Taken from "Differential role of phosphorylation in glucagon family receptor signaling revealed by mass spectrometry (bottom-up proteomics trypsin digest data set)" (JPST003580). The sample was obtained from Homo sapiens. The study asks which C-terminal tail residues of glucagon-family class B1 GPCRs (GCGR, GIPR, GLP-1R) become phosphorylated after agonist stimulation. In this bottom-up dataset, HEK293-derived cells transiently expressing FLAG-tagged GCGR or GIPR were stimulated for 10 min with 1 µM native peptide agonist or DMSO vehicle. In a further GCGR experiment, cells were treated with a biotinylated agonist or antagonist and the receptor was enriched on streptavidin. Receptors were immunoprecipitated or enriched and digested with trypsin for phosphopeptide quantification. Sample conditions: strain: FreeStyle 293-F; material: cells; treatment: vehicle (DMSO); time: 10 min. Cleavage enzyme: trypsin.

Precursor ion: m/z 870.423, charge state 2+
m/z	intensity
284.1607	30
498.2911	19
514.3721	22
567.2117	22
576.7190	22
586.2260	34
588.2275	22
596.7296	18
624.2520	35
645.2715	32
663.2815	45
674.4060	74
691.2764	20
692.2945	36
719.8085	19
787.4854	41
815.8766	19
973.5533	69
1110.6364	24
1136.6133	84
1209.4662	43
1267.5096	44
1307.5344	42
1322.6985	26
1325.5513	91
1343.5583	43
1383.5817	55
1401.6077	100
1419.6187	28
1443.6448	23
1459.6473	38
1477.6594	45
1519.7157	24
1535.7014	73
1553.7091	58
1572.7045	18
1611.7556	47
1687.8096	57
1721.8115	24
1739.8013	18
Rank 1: GSASDWYDALC[Carbamidomethyl]ILLR
Probability correct: 90%
Molecular formula: C77H118N20O24S | Calculated monoisotopic mass: 1738.8349 Da | Share of listed intensity explained: 22% | Backbone bonds with an ion: 6 of 14 | From protein: Ubiquitin carboxyl-terminal hydrolase 9X (USP9X, Q93008) | Species: Homo sapiens
Labelled peaks:
m/z 514.3721: y4
m/z 586.2260: b6-H2O
m/z 674.4060: y5
m/z 787.4854: y6
m/z 973.5533: y8
m/z 1136.6133: y9
m/z 1322.6985: y10